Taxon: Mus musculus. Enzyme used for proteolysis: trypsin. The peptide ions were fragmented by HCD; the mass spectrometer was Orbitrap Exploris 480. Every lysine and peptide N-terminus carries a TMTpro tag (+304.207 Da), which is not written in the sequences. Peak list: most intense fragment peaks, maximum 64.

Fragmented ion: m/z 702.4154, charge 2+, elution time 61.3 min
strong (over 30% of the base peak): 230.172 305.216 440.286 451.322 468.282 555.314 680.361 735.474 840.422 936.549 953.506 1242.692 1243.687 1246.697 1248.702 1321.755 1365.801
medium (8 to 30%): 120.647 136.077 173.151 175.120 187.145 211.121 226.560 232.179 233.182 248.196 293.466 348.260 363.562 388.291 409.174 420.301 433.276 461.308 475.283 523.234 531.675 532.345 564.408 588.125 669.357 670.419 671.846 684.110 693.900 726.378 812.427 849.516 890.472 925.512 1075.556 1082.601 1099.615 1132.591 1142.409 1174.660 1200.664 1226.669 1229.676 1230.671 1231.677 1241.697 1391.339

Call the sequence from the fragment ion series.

Taking the precursor at m/z 702.4154 with its charge of 2+, we get a neutral mass of 1402.816 Da.

y-ion series, C-terminus onward, starting at 19.018 (water plus a proton):
y1 451.322: +432.304 = K(+304.21)
y2 564.408: +113.086 = L/I
y4 735.474: +171.066 = a gap, perhaps G + N
y5 849.516: +114.042 = N
y6 936.549: +87.033 = S
From: last y ion; to: whole peptide (MH+); difference: 467.27 = Y with the terminal +304.21

From a start of one proton (1.007), the b ions read from the N-terminal end:
b1 468.282: +467.275 = Y with the terminal +304.21
b2 555.314: +87.032 = S
b3 669.357: +114.043 = N
b4 726.378: +57.021 = G
b5 840.422: +114.044 = N
b6 953.506: +113.084 = L/I
How far from the last b ion to MH+ minus water? 432.31 = K(+304.21)

Sequence matched: YSNGNIK (theoretical mass 1402.807 Da). The ladders do not distinguish L from I.

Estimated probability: 99%
Ions assigned:
immonium Y: 136.077
intact tag: 305.216
a1: 440.286
y1: 451.322
b1: 468.282
b2: 555.314
y2: 564.408
b3: 669.357
p-17^2+: 693.900
b4: 726.378
y4: 735.474
a5: 812.427
b5: 840.422
y5: 849.516
a6: 925.512
y6: 936.549
b6: 953.506